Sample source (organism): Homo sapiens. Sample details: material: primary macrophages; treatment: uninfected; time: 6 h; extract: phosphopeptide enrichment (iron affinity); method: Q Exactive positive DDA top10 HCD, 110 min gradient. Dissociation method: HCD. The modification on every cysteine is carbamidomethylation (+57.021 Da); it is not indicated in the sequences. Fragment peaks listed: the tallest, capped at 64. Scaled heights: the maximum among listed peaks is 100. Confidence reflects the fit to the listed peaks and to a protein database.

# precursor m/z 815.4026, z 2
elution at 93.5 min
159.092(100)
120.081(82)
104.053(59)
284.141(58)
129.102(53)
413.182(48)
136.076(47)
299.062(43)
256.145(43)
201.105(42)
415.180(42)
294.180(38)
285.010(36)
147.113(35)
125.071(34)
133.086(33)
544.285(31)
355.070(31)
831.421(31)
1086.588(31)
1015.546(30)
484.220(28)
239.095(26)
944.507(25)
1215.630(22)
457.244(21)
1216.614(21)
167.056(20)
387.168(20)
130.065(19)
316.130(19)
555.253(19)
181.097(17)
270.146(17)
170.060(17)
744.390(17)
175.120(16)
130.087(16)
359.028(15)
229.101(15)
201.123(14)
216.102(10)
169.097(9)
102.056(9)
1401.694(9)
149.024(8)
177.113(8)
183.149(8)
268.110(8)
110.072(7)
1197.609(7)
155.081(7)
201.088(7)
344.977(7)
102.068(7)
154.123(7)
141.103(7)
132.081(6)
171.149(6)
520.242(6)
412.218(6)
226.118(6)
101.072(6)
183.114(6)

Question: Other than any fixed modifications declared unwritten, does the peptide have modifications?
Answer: None.

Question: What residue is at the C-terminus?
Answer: Lysine [K].

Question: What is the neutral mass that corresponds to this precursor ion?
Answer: First m/z − 1.00728, then × 2: 1628.791 Da.

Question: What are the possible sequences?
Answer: {"MPWEAALSSLSYFK": "confident, 99%"}

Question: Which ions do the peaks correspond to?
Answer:
* 159.092 = imm(W)
* 120.081 = imm(F)
* 104.053 = imm(M)
* 284.141 = int. PW
* 129.102 = y1-H2O
* 413.182 = int. PWE
* 136.076 = imm(Y)
* 256.145 = int. PW-CO
* 201.105 = a2
* 415.180 = b3
* 294.180 = y2
* 147.113 = y1
* 544.285 = y4
* 831.421 = y7
* 1086.588 = y10
* 1015.546 = y9
* 484.220 = int. PWEA
* 944.507 = y8
* 1215.630 = y11
* 457.244 = y3
* 387.168 = int. WEA
* 316.130 = int. WE
* 555.253 = int. PWEAA
* 744.390 = y6
* 130.087 = y1-NH3
* 229.101 = b2
* 201.123 = int. LS
* 102.056 = imm(E)
* 1401.694 = y12
* 1197.609 = y11-H2O
* 201.088 = int. EA
* 183.114 = int. LS-H2O

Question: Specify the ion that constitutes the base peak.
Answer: m/z 159.092 corresponds to imm(W), i.e. the immonium ion of tryptophan.

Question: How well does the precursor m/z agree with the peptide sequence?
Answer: The m/z should be 815.4027 in theory, so the error is -0.1 ppm.